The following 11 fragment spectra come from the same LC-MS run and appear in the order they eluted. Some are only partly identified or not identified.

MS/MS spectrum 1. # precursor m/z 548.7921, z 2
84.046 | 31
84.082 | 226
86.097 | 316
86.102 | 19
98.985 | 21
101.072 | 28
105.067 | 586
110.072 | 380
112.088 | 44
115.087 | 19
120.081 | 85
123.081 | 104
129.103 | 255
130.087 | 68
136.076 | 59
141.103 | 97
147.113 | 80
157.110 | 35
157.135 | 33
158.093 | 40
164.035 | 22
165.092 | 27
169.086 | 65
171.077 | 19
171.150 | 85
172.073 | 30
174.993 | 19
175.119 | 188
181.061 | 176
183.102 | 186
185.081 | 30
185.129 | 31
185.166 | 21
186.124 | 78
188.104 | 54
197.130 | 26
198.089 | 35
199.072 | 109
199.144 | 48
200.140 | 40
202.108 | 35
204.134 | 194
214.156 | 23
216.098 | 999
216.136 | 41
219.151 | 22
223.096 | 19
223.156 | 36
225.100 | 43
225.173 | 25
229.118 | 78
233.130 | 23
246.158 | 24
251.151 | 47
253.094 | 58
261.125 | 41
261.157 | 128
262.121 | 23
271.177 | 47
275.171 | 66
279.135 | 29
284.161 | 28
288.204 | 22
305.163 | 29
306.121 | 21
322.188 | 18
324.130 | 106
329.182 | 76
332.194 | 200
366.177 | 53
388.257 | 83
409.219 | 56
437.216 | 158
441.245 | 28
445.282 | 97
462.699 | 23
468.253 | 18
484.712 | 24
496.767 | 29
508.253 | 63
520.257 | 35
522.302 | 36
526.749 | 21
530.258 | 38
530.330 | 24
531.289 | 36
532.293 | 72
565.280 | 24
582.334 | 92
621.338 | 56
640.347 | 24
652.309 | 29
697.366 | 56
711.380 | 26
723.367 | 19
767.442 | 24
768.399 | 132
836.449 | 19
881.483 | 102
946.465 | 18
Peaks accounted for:
immonium Q-NH3 84.05
immonium K-NH3 84.08
immonium L/I 86.10
immonium Q 101.07
immonium H 110.07
y1-H2O 129.10
y1-NH3 130.09
y1 147.11
y2-H2O 186.12
a2 188.10
b2-H2O 198.09
b2-NH3 199.07
y2 204.13
b2 216.10
y3 275.17
b3 329.18
y4 388.26
y8 2+ 441.25
y9-NH3 2+ 496.77
y5 582.33
y6 697.37
y7 768.40
y8 881.48
Best candidate: SQIADH(cam)LAGK
Estimated probability: 0.65

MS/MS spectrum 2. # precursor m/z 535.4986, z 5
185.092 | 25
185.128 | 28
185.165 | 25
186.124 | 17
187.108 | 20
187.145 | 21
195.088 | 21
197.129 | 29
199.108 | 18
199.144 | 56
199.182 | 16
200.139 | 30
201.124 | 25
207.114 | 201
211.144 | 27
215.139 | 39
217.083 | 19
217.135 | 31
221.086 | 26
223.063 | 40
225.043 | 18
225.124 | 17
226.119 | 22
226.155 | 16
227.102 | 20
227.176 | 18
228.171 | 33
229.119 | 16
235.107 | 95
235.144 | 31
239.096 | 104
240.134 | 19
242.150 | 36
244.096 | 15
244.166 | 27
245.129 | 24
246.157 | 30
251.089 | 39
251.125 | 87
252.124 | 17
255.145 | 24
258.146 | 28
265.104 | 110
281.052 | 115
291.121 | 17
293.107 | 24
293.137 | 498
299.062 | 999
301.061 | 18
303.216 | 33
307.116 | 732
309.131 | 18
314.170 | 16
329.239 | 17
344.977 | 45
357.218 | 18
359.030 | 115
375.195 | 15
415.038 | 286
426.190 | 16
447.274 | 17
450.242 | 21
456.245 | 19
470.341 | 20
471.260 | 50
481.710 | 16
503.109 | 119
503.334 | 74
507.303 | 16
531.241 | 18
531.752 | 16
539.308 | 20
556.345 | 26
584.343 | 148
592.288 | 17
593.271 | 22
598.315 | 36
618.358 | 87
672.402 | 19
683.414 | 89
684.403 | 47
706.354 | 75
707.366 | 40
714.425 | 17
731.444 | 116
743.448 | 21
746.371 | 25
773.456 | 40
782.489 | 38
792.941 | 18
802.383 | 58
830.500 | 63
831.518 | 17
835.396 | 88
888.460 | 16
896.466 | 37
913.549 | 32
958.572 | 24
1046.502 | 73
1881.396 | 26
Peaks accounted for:
b2 200.14
b3-NH3 240.13
y2 303.22
y6-H2O 2+ 357.22
b5 471.26
y4 503.33
a6 556.35
b6 584.34
y5 618.36
b7 683.41
y6-NH3 714.43
y6 731.44
b8 782.49
y16 2+ 896.47
y8 958.57
Best candidate: KAGVDLVVVDTAHGHSQQVLDTVKR with an M+1 precursor
Estimated probability: 0.90

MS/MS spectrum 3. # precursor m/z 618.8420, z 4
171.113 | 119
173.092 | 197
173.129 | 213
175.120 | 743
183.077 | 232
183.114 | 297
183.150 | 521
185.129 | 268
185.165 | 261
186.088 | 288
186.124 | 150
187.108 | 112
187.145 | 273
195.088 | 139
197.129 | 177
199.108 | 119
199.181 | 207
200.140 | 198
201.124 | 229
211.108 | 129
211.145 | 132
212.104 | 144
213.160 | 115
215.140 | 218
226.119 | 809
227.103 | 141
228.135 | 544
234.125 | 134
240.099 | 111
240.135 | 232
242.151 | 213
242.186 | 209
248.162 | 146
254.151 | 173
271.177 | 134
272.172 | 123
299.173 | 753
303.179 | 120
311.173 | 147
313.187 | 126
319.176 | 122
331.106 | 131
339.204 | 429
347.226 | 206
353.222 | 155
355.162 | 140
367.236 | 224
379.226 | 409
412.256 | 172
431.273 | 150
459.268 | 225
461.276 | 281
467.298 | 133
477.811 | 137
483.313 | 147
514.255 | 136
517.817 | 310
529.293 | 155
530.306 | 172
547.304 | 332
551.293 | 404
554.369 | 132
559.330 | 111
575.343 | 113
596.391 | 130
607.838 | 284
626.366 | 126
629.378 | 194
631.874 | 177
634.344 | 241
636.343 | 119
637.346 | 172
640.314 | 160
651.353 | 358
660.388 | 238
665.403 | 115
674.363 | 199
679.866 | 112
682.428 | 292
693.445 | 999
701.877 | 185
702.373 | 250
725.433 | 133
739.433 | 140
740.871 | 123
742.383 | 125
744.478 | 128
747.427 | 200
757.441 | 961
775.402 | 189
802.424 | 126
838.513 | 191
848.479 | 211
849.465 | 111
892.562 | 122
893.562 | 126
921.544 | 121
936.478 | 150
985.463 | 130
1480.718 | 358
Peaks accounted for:
a2 200.14
b2-NH3 211.11
b2 228.14
y2 248.16
a3 271.18
b3 299.17
b4 412.26
y5 634.34
y12 2+ 740.87
y6 747.43
y7 848.48
y12 1480.72
Best candidate: INAIIPQLKPEQDYTIEEKTK with an M+1 precursor
Estimated probability: 0.90

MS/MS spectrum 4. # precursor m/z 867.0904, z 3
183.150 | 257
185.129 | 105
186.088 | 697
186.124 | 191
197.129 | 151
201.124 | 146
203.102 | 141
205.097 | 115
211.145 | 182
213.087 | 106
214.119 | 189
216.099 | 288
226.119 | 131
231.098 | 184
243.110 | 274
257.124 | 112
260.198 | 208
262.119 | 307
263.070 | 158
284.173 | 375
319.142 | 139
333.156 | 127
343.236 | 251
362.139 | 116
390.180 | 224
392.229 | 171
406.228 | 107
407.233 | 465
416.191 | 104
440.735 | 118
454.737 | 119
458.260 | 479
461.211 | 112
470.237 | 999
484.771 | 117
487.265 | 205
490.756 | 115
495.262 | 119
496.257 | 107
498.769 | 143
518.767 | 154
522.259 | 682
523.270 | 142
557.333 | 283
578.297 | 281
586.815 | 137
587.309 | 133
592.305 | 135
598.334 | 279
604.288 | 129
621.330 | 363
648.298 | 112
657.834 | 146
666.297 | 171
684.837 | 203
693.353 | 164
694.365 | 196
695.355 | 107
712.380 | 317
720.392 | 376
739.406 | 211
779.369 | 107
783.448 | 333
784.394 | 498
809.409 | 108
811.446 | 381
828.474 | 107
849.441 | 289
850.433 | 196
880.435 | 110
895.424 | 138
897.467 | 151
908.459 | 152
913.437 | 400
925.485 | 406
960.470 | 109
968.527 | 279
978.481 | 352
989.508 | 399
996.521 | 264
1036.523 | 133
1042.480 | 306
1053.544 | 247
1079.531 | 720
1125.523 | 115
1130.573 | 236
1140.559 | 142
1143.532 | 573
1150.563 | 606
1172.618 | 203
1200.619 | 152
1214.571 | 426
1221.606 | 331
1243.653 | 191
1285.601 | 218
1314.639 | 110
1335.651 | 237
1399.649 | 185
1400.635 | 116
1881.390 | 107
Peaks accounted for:
internal NA 186.09
internal NV-CO 186.12
internal TE-CO 203.10
internal GF 205.10
internal TE-H2O 213.09
internal NV 214.12
internal TE 231.10
internal NAG 243.11
internal NAA 257.12
y2 260.20
internal FN 262.12
internal DM(ox) 263.07
b2 284.17
internal GFN 319.14
internal FNA 333.16
y3-CH4SO 343.24
internal VDM(ox) 362.14
internal NAGF 390.18
b7 2+ 406.23
y3 407.23
b8-NH3 2+ 454.74
y4-CH4SO 458.26
b4 470.24
b9 2+ 498.77
b10-NH3 2+ 518.77
y4 522.26
y5-CH4SO 557.33
b11-NH3 2+ 592.31
b5 598.33
y5 621.33
b12 2+ 657.83
b13-NH3 2+ 684.84
b13 2+ 693.35
b6-H2O 694.37
b6-NH3 695.36
b6 712.38
y6-CH4SO 720.39
a7 783.45
y6 784.39
b7 811.45
y7-CH4SO 849.44
y7-H2O 895.42
b8-NH3 908.46
y7 913.44
b8 925.49
a9 968.53
y8-CH4SO 978.48
b9 996.52
b10-NH3 1036.52
y8 1042.48
b10 1053.54
y9-CH4SO 1079.53
y9-H2O 1125.52
y9 1143.53
y10-CH4SO 1150.56
a11 1172.62
b11 1200.62
y10 1214.57
y11-CH4SO 1221.61
y11 1285.60
y12-CH4SO 1335.65
y12 1399.65
Best candidate: (fo)-VRADKNVNAGFNAATEEYVDM(ox)IK
Estimated probability: 0.85

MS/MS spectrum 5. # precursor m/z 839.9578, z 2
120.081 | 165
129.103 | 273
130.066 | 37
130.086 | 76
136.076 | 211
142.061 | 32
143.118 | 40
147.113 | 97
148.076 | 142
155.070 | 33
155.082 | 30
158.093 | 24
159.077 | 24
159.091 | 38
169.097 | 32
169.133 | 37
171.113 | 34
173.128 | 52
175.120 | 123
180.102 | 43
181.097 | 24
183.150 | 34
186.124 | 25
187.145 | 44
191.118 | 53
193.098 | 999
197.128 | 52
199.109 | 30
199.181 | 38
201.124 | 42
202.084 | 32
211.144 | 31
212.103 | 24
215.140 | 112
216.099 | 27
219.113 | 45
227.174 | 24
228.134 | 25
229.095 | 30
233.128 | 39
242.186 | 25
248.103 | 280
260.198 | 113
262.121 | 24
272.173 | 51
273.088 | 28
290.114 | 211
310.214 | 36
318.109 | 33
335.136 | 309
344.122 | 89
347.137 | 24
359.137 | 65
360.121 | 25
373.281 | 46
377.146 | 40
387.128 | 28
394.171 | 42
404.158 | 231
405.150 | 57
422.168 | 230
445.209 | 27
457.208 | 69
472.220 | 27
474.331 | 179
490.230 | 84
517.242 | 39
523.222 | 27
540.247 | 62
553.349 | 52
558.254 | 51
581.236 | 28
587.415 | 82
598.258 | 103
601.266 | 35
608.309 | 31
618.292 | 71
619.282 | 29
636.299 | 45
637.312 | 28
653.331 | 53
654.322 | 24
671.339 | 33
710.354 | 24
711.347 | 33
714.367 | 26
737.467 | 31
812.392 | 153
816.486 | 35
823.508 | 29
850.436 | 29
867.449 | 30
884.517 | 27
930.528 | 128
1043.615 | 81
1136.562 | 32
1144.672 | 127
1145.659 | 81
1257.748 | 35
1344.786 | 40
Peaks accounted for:
y1-H2O 129.10
y1-NH3 130.09
immonium Y 136.08
y1 147.11
internal SL-CO 173.13
internal LT-CO 187.15
a1 193.10
internal LT-H2O 197.13
internal LL-CO 199.18
internal SL 201.12
internal NS 202.08
internal LT 215.14
internal LL 227.17
internal IN 228.13
internal NN 229.10
y2-H2O 242.19
y2 260.20
b2-NH3 318.11
b2 335.14
internal NND 344.12
y3 373.28
a3 394.17
b3-H2O 404.16
b3 422.17
internal INND 457.21
y4 474.33
b4-H2O 517.24
y5 587.42
a5 608.31
b5-H2O 618.29
b5 636.30
y7 816.49
y8 930.53
y9 1043.62
y10 1144.67
y11 1257.75
y12 1344.79
Best candidate: (cam)-YNSLTINNDITLLK
Estimated probability: 0.70

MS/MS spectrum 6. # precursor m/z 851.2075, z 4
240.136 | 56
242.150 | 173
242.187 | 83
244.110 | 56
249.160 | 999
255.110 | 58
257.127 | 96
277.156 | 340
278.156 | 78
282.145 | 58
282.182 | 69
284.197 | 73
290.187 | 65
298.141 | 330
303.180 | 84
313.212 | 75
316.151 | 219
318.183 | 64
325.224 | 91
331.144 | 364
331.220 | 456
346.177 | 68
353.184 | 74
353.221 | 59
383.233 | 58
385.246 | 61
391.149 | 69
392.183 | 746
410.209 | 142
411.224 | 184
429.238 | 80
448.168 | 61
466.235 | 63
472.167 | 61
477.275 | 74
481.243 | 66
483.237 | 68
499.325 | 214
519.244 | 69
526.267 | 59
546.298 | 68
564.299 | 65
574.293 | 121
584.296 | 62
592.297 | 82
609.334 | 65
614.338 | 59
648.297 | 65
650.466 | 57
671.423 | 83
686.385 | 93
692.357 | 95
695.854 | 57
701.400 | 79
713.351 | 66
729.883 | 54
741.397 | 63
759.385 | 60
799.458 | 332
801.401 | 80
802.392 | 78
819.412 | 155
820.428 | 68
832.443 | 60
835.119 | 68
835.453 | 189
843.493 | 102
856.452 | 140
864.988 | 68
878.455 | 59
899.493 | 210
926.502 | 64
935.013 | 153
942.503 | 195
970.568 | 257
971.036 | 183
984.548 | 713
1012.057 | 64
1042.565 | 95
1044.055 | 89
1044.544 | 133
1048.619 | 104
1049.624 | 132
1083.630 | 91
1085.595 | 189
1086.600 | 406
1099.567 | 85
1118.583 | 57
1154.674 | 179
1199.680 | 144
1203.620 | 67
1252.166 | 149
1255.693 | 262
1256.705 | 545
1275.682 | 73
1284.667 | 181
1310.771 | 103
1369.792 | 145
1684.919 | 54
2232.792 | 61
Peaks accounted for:
a2 249.16
b2 277.16
internal PPS 282.15
internal AEP 298.14
y2-H2O 313.21
internal DLS 316.15
internal PVK 325.22
y2 331.22
internal PPSA 353.18
b3 392.18
y6 2+ 410.21
internal LDLS 429.24
internal PPSAQ 481.24
a5 564.30
b5-H2O 574.29
b5 592.30
internal PVKIVI 650.47
y11 2+ 701.40
y13 2+ 799.46
y6-H2O 801.40
y6-NH3 802.39
y6 819.41
y23 3+ 856.45
y15 2+ 899.49
y16-NH3 2+ 926.50
y16 2+ 935.01
b26 3+ 942.50
y18-CH4SO 2+ 1012.06
y18 2+ 1044.06
y19-NH3 2+ 1099.57
y10-H2O 1255.69
y10-H2O isotope 1256.71
Best candidate: YLDLSIKPPSAQM(ox)AAAEPVKIVIEPFEDRR with an M+2 precursor
Estimated probability: 0.50
Alternatives: YLDLSIKPPSAQ(deam)M(ox)AAAEPVKIVIEPFEDRR with an M+1 precursor 0.40
Either deamidation, or the instrument picked a heavier isotope.

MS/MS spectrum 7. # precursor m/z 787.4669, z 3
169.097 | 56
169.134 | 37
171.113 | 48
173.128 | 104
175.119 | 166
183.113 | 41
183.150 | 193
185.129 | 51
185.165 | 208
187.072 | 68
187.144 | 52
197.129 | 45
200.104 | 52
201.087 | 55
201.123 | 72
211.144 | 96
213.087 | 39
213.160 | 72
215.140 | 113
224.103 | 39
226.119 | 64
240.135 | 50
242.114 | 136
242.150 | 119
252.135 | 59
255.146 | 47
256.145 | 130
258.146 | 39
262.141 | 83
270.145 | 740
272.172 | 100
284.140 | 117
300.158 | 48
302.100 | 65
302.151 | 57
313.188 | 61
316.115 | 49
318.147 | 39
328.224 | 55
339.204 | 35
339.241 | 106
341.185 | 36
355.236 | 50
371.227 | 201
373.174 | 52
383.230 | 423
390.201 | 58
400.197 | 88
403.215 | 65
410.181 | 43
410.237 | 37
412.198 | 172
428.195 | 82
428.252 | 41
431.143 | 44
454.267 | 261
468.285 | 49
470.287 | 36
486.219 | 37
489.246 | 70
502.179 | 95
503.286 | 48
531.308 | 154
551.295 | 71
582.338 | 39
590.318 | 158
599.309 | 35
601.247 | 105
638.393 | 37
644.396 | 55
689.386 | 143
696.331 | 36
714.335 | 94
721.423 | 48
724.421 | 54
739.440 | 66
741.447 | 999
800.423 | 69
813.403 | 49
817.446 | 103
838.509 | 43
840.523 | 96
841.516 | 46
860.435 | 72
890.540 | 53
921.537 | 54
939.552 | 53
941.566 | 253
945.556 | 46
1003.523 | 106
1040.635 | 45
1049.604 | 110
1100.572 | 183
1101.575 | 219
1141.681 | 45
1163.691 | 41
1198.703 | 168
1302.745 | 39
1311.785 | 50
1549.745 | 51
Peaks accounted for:
internal VP-CO 169.13
internal LG 171.11
internal TV-CO 173.13
y1 175.12
internal TV-H2O 183.11
internal PI-CO 183.15
internal LA 185.13
internal VP 197.13
internal AQ 200.10
internal TV 201.12
internal PI 211.14
internal QP 226.12
internal KE-H2O 240.14
a2 242.15
b2-H2O 252.14
y2-NH3 255.15
internal KE 258.15
b2 270.15
y2 272.17
internal ELG 300.16
internal QLA 313.19
internal QPI 339.20
internal PIK 339.24
a3 355.24
y6 2+ 371.23
b3 383.23
y3 403.22
internal KELG 428.25
b4 454.27
internal PIKE 468.29
y4 531.31
internal PIKELG 638.39
y5 644.40
y6-NH3 724.42
y6 741.45
y7 840.52
y15 2+ 841.52
y8 941.57
y17-NH3 2+ 945.56
y9 1040.64
b9 1049.60
y10 1141.68
y11 1198.70
b12-H2O 1302.75
y12 1311.79
Best candidate: (fo)-IQLAQPIKELGTVTVPIKMPR
Estimated probability: 0.90

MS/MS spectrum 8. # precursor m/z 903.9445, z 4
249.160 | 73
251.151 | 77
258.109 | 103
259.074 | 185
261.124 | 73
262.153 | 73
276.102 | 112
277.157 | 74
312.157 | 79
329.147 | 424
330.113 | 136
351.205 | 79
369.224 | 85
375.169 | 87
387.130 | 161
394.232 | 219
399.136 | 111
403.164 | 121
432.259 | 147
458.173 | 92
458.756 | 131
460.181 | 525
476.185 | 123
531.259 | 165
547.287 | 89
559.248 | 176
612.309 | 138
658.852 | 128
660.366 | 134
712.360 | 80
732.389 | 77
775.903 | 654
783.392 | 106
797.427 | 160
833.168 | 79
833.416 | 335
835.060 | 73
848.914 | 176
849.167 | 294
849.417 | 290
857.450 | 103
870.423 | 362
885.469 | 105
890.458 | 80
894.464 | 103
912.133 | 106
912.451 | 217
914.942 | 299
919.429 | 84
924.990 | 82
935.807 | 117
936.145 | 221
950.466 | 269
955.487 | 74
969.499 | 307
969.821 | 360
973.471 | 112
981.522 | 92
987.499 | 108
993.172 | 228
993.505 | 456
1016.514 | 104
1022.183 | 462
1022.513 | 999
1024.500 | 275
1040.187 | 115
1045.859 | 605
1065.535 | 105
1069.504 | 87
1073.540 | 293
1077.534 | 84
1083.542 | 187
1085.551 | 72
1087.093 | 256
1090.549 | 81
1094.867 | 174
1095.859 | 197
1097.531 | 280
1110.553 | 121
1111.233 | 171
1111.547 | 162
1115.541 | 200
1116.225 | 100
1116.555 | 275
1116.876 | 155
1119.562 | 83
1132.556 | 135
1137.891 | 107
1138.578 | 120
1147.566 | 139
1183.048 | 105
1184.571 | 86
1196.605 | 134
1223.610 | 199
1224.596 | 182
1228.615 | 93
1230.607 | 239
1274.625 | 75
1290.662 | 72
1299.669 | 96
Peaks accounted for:
y2 262.15
b3 329.15
y7 2+ 394.23
b4-H2O 458.17
y8 2+ 458.76
b4 476.19
y12 2+ 658.85
y13 2+ 732.39
y14 2+ 775.90
y15 2+ 833.42
y24 3+ 912.13
y16 2+ 914.94
y25 3+ 935.81
y25 3+ isotope 936.15
y17 2+ 950.47
y26 3+ 969.50
b18 2+ 973.47
y27 3+ 993.17
y27 3+ isotope 993.51
y28 3+ 1022.18
y28 3+ isotope 1022.51
y29 3+ 1045.86
y30 3+ 1094.87
y19 2+ 1097.53
y10-NH3 1115.54
y10 1132.56
y11-NH3 1228.62
y12-NH3 1299.67
Best candidate: AEQM(ox)ASATAGLRDVFFAYDSFAISEEGRQALSR with an M+2 precursor
Estimated probability: 0.99

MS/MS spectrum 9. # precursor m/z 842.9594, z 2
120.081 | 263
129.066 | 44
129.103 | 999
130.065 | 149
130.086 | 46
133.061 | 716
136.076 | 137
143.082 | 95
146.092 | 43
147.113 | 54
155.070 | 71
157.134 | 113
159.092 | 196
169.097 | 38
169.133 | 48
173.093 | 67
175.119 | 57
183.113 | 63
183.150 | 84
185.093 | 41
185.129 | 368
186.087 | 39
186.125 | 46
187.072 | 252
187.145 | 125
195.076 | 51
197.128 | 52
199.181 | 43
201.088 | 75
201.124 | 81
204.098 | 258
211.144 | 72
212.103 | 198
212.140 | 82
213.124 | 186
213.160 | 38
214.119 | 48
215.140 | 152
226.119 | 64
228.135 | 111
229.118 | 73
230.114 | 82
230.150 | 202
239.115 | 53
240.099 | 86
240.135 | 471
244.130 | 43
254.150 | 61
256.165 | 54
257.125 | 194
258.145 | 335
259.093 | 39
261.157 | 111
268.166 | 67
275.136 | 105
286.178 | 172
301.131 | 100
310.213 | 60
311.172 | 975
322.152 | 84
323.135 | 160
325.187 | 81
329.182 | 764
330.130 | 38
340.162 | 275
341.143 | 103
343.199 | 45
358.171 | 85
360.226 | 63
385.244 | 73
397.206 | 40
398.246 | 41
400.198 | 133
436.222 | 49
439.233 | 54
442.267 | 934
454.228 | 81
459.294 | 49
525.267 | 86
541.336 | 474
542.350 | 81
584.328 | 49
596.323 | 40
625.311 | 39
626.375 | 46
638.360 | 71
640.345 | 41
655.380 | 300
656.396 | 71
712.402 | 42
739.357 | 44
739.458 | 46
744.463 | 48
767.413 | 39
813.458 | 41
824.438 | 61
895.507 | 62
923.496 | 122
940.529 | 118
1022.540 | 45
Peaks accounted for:
a1 129.10
y1 133.06
internal AA 143.08
internal AL-CO 157.13
immonium W 159.09
internal TA 173.09
internal AL 185.13
y2-H2O 186.09
internal VN-CO 186.13
y2-NH3 187.07
internal TL-CO 187.15
internal TL-H2O 197.13
y2 204.10
internal QT-H2O 212.10
internal LV 213.16
internal VN 214.12
internal TL 215.14
internal VQ 228.14
internal QT 230.11
a2 230.15
b2-H2O 240.14
internal LAA 256.17
y3-H2O 257.13
b2 258.15
internal TAL-H2O 268.17
y3 275.14
internal TAL 286.18
internal NW 301.13
b3-H2O 311.17
internal QTL-H2O 325.19
b3 329.18
internal QQT-H2O 340.16
internal QTL 343.20
internal QQT 358.17
internal TALV 385.24
internal VNW 400.20
b4 442.27
b5 541.34
b6 655.38
b7-NH3 824.44
b8-NH3 923.50
b8 940.53
Best candidate: (cam)-VTALVNWVQQTLAAN
Estimated probability: 0.75

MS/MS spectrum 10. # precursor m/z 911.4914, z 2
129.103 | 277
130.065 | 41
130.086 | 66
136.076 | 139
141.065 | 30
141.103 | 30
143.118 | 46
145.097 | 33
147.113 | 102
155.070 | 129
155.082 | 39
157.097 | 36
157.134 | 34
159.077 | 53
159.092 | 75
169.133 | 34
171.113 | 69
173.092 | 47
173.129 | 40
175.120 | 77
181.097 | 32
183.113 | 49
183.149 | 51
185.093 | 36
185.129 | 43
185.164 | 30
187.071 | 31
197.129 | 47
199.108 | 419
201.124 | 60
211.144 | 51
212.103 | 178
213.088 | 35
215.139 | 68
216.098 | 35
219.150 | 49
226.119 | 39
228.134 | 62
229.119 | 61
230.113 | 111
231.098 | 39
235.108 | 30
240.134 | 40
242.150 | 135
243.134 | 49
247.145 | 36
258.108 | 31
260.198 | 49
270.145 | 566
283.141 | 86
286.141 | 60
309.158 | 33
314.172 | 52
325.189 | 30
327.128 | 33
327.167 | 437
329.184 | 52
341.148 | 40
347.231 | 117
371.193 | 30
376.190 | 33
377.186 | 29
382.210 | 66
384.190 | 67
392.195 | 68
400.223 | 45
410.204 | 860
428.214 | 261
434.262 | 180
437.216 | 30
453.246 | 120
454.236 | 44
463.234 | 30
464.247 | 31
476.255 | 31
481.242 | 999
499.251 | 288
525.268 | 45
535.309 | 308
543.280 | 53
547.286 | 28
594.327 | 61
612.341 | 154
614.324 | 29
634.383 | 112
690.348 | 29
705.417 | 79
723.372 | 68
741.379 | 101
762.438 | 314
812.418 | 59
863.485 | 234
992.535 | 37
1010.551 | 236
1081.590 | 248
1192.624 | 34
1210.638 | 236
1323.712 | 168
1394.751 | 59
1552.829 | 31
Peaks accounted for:
y1-H2O 129.10
y1-NH3 130.09
internal GT-H2O 141.07
internal TA-CO 145.10
y1 147.11
internal TA-H2O 155.08
internal AL-CO 157.13
internal GT 159.08
a2 171.11
internal TA 173.09
internal VT-CO 173.13
b2-H2O 181.10
internal VT-H2O 183.11
internal AL 185.13
b2 199.11
internal VT 201.12
internal AGT-H2O 212.10
internal LE-CO 215.14
internal GAV 228.13
internal AGT 230.11
a3 242.15
internal LE 243.13
y2 260.20
b3 270.15
b4-H2O 309.16
internal ALE 314.17
b4 327.17
internal TGAV 329.18
y3 347.23
internal AFTG 377.19
a5 400.22
b5-H2O 410.20
b5 428.21
y4 434.26
b6-H2O 481.24
b6 499.25
y5 535.31
b7-H2O 594.33
b7 612.34
y6 634.38
y7 705.42
b8-H2O 723.37
b8 741.38
y8 762.44
b9 812.42
y9 863.49
y10-H2O 992.54
y10 1010.55
y11 1081.59
y12-H2O 1192.62
y12 1210.64
y13 1323.71
y14 1394.75
y16 1552.83
Best candidate: (fo)-VAAGTALEAFTGAVTSSLK
Estimated probability: 0.90

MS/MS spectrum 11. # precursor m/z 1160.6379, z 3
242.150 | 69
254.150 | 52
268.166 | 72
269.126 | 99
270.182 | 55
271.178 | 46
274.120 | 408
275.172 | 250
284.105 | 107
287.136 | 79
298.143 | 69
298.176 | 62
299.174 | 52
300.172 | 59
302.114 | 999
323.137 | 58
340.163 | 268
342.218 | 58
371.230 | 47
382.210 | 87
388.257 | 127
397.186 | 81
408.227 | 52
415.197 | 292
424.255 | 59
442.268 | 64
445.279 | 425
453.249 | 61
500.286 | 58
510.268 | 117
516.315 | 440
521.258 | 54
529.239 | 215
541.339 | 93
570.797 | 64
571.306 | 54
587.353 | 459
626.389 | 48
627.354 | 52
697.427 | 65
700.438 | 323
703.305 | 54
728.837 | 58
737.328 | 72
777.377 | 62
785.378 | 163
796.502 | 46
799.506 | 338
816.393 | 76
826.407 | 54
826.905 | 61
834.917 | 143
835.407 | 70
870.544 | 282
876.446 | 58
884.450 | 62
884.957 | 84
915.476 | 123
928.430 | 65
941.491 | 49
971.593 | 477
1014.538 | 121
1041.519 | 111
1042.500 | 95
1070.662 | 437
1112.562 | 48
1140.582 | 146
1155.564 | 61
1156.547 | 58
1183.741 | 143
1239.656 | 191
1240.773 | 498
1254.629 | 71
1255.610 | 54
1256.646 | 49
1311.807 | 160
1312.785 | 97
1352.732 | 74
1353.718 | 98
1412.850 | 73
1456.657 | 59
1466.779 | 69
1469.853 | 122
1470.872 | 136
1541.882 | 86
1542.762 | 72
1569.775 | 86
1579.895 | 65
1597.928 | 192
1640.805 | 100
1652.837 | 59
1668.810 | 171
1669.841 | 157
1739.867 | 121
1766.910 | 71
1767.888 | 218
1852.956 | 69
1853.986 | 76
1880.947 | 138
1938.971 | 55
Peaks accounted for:
internal IGA 242.15
internal VIG 270.18
a2 274.12
y3 275.17
b2-H2O 284.11
internal GAGT 287.14
internal IGAG 299.17
internal WI 300.17
b2 302.11
internal NPQ 340.16
y4-NH3 371.23
y4 388.26
b3-H2O 397.19
b3 415.20
y5 445.28
internal INPQ 453.25
y6 516.32
b4 529.24
y7 587.35
y8 700.44
b12 2+ 728.84
b6-NH3 737.33
b13 2+ 785.38
y9 799.51
b14-NH3 2+ 826.41
b14-NH3 2+ isotope 826.91
b14 2+ 834.92
y10 870.54
b15 2+ 884.45
b15 2+ isotope 884.96
y11 971.59
y12 1070.66
y13 1183.74
y14 1240.77
y15 1311.81
y16 1412.85
b12 1456.66
y19 1597.93
b14 1668.81
b15 1767.89
Best candidate: DWINPQPDGRYNIVVIGAGTAGLVTAVIAAGLGAK with an M+2 precursor
Estimated probability: 0.99

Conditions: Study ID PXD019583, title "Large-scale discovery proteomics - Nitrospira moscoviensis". Taxonomy: Nitrospira moscoviensis. Recorded for this sample: strain: M-1; genome: NZ_CP011801.1; material: cells; medium: NOB mineral salts medium with nitrite; setting: membrane bioreactor, steady state; extract: membrane protein fraction (DDM solubilised). Enzyme used for proteolysis: trypsin. For these measurements the instrument was Q Exactive.